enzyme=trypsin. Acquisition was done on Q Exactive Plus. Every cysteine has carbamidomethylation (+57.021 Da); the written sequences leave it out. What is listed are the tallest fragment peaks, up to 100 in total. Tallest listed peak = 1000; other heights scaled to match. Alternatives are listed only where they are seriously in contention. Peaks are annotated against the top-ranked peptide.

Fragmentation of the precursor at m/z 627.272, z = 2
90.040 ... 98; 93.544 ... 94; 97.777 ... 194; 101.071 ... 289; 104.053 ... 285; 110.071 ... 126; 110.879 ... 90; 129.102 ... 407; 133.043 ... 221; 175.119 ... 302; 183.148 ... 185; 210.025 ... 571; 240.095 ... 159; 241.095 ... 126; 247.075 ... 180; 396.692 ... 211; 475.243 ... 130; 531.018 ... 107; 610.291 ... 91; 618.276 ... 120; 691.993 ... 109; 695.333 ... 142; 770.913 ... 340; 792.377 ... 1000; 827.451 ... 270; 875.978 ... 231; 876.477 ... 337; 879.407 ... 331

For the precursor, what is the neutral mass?
The expression (m/z − 1.00728) × 2 evaluates to 1252.529 Da.

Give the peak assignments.
175.119 y1 +R; 475.243 y3 +YH; 695.333 y5 +GY; 792.377 y6 +P; 396.692 y6^2; 879.407 y7 +S; 247.075 b2 +MD; 618.276 prec-H2O^2; 101.071 Imm-Q; 104.053 Imm-M; 110.071 Imm-H

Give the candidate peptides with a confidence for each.
MDQSPGYYHR (confidence 99%)

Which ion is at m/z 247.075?
m/z 247.075 is due to b2, that is, the first 2 residues (MD), charge 1+.

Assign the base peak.
m/z 792.377 is labelled y6, which refers to the last 6 residues (PGYYHR), charge 1+.